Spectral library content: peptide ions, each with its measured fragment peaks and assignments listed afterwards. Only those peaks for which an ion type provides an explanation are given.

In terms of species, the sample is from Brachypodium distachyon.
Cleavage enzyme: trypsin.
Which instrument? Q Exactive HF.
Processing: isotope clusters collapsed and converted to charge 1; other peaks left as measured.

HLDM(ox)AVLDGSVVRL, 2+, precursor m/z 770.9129
```
110.072|0.69 [immonium H]
223.155|0.65 [a2]
251.150|1.00 [b2]
288.203|0.05 [y2]
348.167|0.12 [b3-H2O]
366.179|0.15 [b3]
376.154|0.03 [LDM(ox) internal]
520.252|0.06 [b5-CH4SO]
584.247|0.08 [b5]
619.320|0.04 [b6-CH4SO]
630.394|0.53 [y6]
683.314|0.12 [b6]
732.401|0.05 [b7-CH4SO]
745.420|0.37 [y7]
796.398|0.06 [b7]
858.508|0.34 [y8]
911.434|0.04 [b8]
957.572|0.07 [y9]
1028.608|0.11 [y10]
1111.643|0.15 [y11-CH4SO]
1226.668|0.44 [y12-CH4SO]
1290.665|0.25 [y12]
1339.766|0.08 [y13-CH4SO]
```
Conf.: secure, 99%

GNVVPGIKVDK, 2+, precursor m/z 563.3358
```
129.102|0.70 [y1-H2O]
130.086|0.17 [y1-NH3]
147.113|0.62 [y1]
155.045|0.08 [b2-NH3]
172.072|0.70 [b2]
243.146|0.19 [a3]
268.165|0.16 [PGI internal]
271.140|1.00 [b3]
370.210|0.05 [b4]
396.261|0.10 [PGIK internal]
489.304|0.03 [y4]
495.328|0.07 [PGIKV internal]
610.354|0.12 [PGIKVD internal]
756.460|0.88 [y7]
855.528|0.07 [y8]
```
Conf.: secure, 98%